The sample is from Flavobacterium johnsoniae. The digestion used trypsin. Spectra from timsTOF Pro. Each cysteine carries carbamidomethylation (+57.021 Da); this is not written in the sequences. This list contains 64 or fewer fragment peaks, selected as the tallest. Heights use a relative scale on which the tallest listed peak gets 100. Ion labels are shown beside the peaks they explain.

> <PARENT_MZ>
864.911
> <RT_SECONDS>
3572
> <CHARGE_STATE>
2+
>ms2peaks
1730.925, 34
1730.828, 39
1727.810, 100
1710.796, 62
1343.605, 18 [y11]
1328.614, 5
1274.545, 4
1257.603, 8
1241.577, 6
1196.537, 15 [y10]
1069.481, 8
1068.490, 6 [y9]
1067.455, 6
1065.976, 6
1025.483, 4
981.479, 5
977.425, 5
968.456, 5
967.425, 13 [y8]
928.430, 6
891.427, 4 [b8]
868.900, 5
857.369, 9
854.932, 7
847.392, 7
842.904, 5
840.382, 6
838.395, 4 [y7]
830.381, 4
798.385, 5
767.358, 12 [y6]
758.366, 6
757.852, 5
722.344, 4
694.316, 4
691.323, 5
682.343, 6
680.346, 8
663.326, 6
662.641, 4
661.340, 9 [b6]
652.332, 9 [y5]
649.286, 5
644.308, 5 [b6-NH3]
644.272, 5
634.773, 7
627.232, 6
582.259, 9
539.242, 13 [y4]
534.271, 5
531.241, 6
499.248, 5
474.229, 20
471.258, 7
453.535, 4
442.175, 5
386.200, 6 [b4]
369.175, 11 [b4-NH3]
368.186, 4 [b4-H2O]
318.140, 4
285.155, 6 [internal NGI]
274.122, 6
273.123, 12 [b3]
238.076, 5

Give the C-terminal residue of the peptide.
The residue is lysine (K).

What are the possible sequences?
TNGIFQTQ[Deamidated]ADIDNYK
Chance of being right: 99%

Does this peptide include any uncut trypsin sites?
No site was missed.

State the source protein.
TonB-linked outer membrane protein, SusC/RagA family (SAMN05444388_101374, A0A1M5GE35), residues 830 to 844.

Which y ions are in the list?
y4, y5, y6, y7, y8, y9, y10 and y11.

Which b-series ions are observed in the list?
b3, b4, b6 and b8.